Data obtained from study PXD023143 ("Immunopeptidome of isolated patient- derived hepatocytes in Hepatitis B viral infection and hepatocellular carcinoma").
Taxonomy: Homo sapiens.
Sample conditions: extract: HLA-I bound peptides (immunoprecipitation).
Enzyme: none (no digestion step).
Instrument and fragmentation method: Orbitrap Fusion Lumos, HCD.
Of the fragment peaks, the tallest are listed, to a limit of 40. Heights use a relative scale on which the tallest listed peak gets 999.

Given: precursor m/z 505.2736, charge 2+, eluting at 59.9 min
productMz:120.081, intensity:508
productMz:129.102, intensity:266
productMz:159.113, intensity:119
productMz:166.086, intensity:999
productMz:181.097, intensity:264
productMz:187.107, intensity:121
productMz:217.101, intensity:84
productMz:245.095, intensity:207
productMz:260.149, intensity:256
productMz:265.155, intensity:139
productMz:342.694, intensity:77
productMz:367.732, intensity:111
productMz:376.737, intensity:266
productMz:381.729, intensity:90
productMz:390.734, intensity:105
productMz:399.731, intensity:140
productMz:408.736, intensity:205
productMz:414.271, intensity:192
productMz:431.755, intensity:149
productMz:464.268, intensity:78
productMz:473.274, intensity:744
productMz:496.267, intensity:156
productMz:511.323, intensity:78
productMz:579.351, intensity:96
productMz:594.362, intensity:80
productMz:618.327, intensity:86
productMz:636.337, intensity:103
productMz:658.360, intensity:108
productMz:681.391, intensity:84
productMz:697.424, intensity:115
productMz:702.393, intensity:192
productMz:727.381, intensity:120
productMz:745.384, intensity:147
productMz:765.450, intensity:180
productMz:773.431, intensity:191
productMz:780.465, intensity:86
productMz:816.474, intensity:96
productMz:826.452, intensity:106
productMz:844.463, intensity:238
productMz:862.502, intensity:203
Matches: {"M(ox)PSVKVSVF": "99%"}
Modified residues: oxidation on M1
Formula: C46H76N10O13S
Monoisotopic mass: 1008.5314 Da
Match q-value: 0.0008
Observed mass: 1008.533 Da
Order not shown by the fragments: S3-V4, K5-V6
Assignments: 120.081 immonium F, 159.113 int SV-CO, 166.086 y1, 181.097 b2-CH4SO, 187.107 int SV, 217.101 a2, 245.095 b2, 265.155 y2, 414.271 int SVKV, 431.755 y8(2+), 473.274 precursor-CH4SO(2+), 496.267 precursor-H2O(2+), 511.323 int PSVKV, 579.351 y5, 594.362 b6-CH4SO, 658.360 b6, 681.391 b7-CH4SO, 727.381 b7-H2O, 765.450 y7, 780.465 b8-CH4SO, 826.452 b8-H2O, 844.463 b8, 862.502 y8